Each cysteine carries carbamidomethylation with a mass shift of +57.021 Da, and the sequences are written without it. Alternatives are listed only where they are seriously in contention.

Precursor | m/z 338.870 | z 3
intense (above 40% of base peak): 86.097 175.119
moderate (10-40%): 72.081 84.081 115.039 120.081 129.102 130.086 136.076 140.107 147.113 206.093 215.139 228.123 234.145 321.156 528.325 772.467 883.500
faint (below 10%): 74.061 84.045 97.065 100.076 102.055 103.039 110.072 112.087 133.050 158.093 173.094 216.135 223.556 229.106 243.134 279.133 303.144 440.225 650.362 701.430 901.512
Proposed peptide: IEATRPLSK 99%
Modified residues: none | Formula: C44H79N13O14 | Calculated monoisotopic mass: 1013.5869 Da | Bond coverage: 5 of 8 | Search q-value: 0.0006 | Source protein: Small ribosomal subunit protein uS17m (MRPS17, Q03246) | Precursor neutral mass: 1013.588 Da
Fragment annotation: 74.061 is y1(2+), 84.045 is imm. E-H2O, 84.081 is imm. K-NH3, 86.097 is imm. L/I, 102.055 is imm. E, 112.087 is imm. R-NH3, 129.102 is y1-H2O, 130.086 is y1-NH3, 147.113 is y1, 173.094 is internal AT, 215.139 is a2, 216.135 is y2-H2O, 234.145 is y2, 243.134 is b2, 650.362 is b6-H2O, 701.430 is y6, 772.467 is y7, 883.500 is y8-H2O, 901.512 is y8

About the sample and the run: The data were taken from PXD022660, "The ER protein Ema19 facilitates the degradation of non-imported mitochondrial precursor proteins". Species listed for the study: Chlamydomonas reinhardtii and Saccharomyces cerevisiae. The study asks how the ER membrane protein Ema19 affects the fate of mitochondrial precursor proteins that fail to be imported in yeast. Conditions of this sample: material: cell lysate; medium: full medium with 2% glucose; extract: GFP-Trap co-immunoprecipitation, on-bead tryptic digest. Protein digestion was performed with trypsin. Spectra were acquired on Q Exactive HF. Note that fragments of known charge are reported as if singly charged.